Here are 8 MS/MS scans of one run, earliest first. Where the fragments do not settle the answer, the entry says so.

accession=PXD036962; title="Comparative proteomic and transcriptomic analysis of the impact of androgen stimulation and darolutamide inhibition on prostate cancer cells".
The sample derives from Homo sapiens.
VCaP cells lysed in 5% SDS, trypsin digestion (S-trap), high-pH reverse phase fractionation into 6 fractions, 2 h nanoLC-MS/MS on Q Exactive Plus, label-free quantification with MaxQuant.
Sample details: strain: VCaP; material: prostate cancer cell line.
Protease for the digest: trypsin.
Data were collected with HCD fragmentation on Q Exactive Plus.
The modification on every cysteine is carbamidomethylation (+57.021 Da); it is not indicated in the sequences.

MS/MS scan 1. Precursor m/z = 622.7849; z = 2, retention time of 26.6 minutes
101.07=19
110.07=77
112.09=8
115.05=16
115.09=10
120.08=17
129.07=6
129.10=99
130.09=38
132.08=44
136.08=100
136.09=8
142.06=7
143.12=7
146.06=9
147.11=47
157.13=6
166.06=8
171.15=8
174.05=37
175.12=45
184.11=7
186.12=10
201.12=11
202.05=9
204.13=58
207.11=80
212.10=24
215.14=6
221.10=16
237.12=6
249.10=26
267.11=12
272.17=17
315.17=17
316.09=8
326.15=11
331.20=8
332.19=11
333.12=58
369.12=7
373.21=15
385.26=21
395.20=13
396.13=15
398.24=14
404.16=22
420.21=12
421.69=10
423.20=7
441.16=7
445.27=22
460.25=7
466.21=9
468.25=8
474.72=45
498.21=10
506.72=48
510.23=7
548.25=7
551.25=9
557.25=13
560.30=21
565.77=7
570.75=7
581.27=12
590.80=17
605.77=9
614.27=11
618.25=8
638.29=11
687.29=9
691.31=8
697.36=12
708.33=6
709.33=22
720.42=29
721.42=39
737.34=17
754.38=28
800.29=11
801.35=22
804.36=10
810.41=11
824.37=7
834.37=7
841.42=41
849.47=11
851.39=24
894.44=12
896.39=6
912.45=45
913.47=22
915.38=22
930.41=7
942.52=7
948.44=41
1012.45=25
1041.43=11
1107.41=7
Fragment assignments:
ion	m/z
imm. Q	101.07
imm. H	110.07
y1-H2O	129.10
y1-NH3	130.09
y1	147.11
y2-H2O	186.12
y2	204.13
y3-NH3	315.17
b2-NH3	316.09
y3	332.19
b2	333.12
b3	404.16
int. GHDL	423.20
y4	445.27
y10-NH3++	557.25
y5	560.30
y10++	565.77
p-NH3++	614.27
y6	697.36
y7	754.38
b7	800.29
y8	841.42
y9-H2O	894.44
y9	912.45
b9	1041.43
Best match: NW(+31.99)ASGHDLQGK
How sure: highly likely
Other possibilities: none found
Order taken from the database: none

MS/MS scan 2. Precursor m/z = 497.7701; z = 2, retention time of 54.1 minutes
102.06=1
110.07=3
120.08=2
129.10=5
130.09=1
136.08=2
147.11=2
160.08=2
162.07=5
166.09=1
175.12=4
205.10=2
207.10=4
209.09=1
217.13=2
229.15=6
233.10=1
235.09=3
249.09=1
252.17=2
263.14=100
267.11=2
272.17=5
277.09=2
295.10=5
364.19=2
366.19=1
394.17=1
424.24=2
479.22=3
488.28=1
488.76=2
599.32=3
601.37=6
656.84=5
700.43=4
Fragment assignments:
ion	m/z
imm. E	102.06
y1	175.12
a2	267.11
b2-H2O	277.09
b2	295.10
b3	394.17
y4	488.28
p-H2O++	488.76
y5	601.37
y6	700.43
Best match: IT(+79.97)VLEALR
How sure: more likely than not
Other possibilities: none found

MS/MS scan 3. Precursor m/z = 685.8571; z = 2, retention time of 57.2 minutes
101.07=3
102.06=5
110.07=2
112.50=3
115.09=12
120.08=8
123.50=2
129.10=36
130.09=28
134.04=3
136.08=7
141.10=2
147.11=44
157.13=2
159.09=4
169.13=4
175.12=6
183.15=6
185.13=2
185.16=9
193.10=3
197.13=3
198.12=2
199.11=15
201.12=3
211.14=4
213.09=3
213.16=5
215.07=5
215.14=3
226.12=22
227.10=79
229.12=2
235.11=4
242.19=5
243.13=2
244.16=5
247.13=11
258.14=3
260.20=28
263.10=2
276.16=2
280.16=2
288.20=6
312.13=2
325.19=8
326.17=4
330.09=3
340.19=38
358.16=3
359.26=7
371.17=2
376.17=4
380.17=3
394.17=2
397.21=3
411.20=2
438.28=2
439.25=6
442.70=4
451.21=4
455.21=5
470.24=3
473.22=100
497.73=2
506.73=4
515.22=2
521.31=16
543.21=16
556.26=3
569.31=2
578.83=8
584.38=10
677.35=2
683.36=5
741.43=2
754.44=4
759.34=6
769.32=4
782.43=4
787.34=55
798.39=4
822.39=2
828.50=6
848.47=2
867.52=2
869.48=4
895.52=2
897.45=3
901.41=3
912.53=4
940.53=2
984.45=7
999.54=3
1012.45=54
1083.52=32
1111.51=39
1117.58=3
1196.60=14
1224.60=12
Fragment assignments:
ion	m/z
imm. Q	101.07
imm. F	120.08
y1-H2O	129.10
y1-NH3	130.09
y1	147.11
b2	215.07
y2-H2O	242.19
y2	260.20
b6-NH3++	312.13
int. PQV	325.19
b3	330.09
y3	359.26
b7++	394.17
b8++	442.70
int. PFPQ	470.24
b9-H2O++	497.73
b9++	506.73
a5	515.22
y9++	521.31
b5	543.21
b10++	556.26
y10++	578.83
y5	584.38
a7	759.34
b7-H2O	769.32
b7	787.34
y7	828.50
a9	984.45
b9	1012.45
a10	1083.52
b10	1111.51
a11	1196.60
b11	1224.60
Best match: (+27.99)-ADDGRPFPQVIK
How sure: highly likely
Other possibilities: none found
Order taken from the database: A1-D2, G4-R5, P6-F7

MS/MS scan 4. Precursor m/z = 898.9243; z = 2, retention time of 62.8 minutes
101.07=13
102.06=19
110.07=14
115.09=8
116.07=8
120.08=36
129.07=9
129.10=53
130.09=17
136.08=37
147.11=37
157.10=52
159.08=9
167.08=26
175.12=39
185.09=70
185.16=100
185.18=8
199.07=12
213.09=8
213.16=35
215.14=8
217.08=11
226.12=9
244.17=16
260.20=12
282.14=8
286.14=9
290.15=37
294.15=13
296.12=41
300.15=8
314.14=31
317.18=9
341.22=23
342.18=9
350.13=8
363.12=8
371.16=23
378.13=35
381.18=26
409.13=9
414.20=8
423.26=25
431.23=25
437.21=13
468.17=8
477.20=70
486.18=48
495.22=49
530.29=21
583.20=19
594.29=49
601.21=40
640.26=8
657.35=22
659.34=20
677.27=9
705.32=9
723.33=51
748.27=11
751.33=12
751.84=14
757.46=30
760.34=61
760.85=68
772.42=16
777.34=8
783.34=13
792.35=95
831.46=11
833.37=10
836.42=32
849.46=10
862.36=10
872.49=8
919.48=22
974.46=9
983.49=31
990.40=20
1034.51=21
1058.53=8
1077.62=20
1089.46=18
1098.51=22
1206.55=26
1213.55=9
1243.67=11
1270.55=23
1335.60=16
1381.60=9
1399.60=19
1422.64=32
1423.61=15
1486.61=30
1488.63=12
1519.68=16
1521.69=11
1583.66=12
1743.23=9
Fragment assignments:
ion	m/z
imm. E	102.06
imm. F	120.08
y1-H2O	129.10
y1-NH3	130.09
y1	147.11
a2	185.16
b2	213.16
y2	294.15
int. PSE-H2O	296.12
int. PSE	314.14
y3-CH4SO	317.18
int. PSEG	371.16
int. DDF	378.13
y3	381.18
y4-CH4SO	431.23
int. PSEGD	486.18
y4	495.22
y5-CH4SO	530.29
y5	594.29
int. PSEGDD	601.21
y6-CH4SO	659.34
y6-H2O	705.32
y6	723.33
y14-CH4SO++	760.34
y14-CH4SO++ isotope	760.85
y7-CH4SO	772.42
y14-H2O++	783.34
y14++	792.35
y7	836.42
y8	983.49
y9-CH4SO	1034.51
y9	1098.51
y11-CH4SO	1206.55
y10	1213.55
y11	1270.55
y12-CH4SO	1335.60
y12-H2O	1381.60
y12	1399.60
y13-CH4SO	1422.64
y14-CH4SO	1519.68
Best match: VLPSEGDDFLEVNSM(+15.99)K with an M+1 precursor
How sure: almost certain
Other possibilities: none found
Order taken from the database: V1-L2, P3-S4

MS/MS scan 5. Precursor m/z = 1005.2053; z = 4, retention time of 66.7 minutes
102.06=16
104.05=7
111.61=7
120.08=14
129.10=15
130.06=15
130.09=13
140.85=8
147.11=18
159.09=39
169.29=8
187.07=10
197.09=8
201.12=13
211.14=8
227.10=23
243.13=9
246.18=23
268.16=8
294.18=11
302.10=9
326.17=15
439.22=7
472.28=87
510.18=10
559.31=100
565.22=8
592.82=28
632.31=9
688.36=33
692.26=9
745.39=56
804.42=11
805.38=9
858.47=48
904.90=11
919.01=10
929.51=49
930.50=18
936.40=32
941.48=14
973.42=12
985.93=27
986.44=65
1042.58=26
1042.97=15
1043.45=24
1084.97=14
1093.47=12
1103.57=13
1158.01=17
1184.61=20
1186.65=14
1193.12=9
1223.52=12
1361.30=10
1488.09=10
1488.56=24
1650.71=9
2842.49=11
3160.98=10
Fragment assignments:
ion	m/z
imm. E	102.06
imm. M	104.05
y1-H2O	129.10
y1-NH3	130.09
y1	147.11
imm. W	159.09
int. GE	187.07
int. SL	201.12
int. LP	211.14
int. PE	227.10
int. EL	243.13
y2	246.18
int. DGE	302.10
int. PEV	326.17
y4	472.28
y5	559.31
b6	688.36
y6	745.39
b14++	805.38
y7	858.47
y8	929.51
b16++	936.40
b17++	985.93
b17++ isotope	986.44
y9	1042.58
b18++	1042.97
b19-NH3++	1084.97
b19++	1093.47
b20++	1158.01
b26++	1488.09
Best match: RTETSLPETEVDHNM(+15.99)DVNTEEDDDGELALWSPEVK with an M+1 precursor
How sure: highly likely
Other possibilities: none found
Order taken from the database: R1-L6, P7-N14, M15-D16, E21-E26, P32-E33

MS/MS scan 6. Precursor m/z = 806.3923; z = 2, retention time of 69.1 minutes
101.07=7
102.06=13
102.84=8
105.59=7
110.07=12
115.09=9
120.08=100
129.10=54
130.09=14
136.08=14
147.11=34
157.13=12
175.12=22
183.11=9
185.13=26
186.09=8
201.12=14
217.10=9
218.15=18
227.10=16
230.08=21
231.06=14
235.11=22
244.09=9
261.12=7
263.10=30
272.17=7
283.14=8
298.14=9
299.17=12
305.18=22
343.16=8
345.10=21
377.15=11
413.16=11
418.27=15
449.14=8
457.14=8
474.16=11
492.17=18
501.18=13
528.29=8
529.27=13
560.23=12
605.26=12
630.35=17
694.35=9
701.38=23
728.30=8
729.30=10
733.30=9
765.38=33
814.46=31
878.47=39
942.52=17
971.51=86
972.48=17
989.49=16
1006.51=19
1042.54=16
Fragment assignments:
ion	m/z
imm. Q	101.07
imm. E	102.06
imm. F	120.08
y1-H2O	129.10
y1-NH3	130.09
y1	147.11
int. LA-CO	157.13
int. LA	185.13
y2-NH3	201.12
y2	218.15
int. DN	230.08
a2	235.11
b2	263.10
y3	305.18
int. NDL	343.16
int. DND	345.10
b3	377.15
y4	418.27
b4-H2O	474.16
b4	492.17
b5	605.26
y6-CH4SO	630.35
y6	694.35
y7	765.38
y8	878.47
y9-NH3	989.49
y9	1006.51
Best match: FDNDLQLAM(+15.99)ELSAK with an M+1 precursor
How sure: almost certain
Other possibilities: none found
Order taken from the database: F1-D2, M9-E10

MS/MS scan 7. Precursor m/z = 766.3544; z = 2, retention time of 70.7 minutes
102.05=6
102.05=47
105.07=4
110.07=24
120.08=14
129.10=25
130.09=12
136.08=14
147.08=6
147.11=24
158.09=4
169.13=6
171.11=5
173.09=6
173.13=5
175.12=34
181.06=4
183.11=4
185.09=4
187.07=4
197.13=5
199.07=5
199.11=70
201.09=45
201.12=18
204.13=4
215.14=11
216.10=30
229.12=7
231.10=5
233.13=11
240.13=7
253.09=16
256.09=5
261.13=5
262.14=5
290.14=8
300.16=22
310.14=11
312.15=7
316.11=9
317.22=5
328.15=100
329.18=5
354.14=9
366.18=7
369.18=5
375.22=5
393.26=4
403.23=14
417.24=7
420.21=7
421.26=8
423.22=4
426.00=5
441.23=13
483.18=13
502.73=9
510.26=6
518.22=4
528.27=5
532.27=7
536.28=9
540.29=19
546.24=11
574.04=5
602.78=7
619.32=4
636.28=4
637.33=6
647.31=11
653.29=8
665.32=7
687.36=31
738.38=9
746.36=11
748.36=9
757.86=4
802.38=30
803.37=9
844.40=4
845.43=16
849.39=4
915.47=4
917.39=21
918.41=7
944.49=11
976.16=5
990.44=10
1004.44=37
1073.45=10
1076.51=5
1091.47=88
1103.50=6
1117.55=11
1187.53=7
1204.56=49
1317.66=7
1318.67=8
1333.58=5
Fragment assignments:
ion	m/z
imm. E	102.05
imm. H	110.07
imm. F	120.08
y1-NH3	158.09
a2	171.11
int. AE-CO	173.09
int. LS-CO	173.13
y1	175.12
int. LS-H2O	183.11
b2	199.11
int. AE	201.09
int. LS	201.12
int. LD	229.12
y2	290.14
a3	300.16
b3-H2O	310.14
b3	328.15
int. HLD	366.18
y3	403.23
b4-H2O	423.22
b4	441.23
y8++	502.73
b5-H2O	510.26
b5	528.27
y4	540.29
y9++	546.24
y10++	602.78
y5	687.36
y6	802.38
y8	1004.44
y9	1091.47
y10-NH3	1187.53
y10	1204.56
y11	1333.58
Best match: (+27.99)-VAELSSDDFHLDR
How sure: more likely than not
Other possibilities: none found

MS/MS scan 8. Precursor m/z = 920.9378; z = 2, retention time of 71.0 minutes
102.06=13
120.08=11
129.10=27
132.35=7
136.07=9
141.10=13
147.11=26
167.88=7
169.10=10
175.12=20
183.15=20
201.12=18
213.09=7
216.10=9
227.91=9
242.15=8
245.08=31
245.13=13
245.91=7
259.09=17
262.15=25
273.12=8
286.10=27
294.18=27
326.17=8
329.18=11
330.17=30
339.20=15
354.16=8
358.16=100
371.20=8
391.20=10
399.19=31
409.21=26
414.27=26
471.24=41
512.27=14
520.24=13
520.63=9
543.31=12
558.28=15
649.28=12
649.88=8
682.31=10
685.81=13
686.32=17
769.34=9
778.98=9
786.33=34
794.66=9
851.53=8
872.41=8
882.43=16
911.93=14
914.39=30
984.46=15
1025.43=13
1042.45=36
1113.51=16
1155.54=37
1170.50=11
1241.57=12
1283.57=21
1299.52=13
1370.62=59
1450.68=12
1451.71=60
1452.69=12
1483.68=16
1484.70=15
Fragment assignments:
ion	m/z
imm. E	102.06
y1	175.12
int. LS	201.12
int. SQ	216.10
int. QL	242.15
b2	245.08
y2-NH3	245.13
int. EE	259.09
y2	262.15
int. LSQ	329.18
a3	330.17
b3	358.16
y3	391.20
b4	471.24
y4	520.24
b5	558.28
y5	649.28
y11++	685.81
b6	686.32
y6	786.33
p-H2O++	911.93
y7	914.39
y8-NH3	1025.43
y8	1042.45
y9	1155.54
y11	1370.62
b12	1450.68
Best match: (+27.99)-SELLSQLQQHEEESR
How sure: highly likely
Other possibilities: none found
Order taken from the database: S1-E2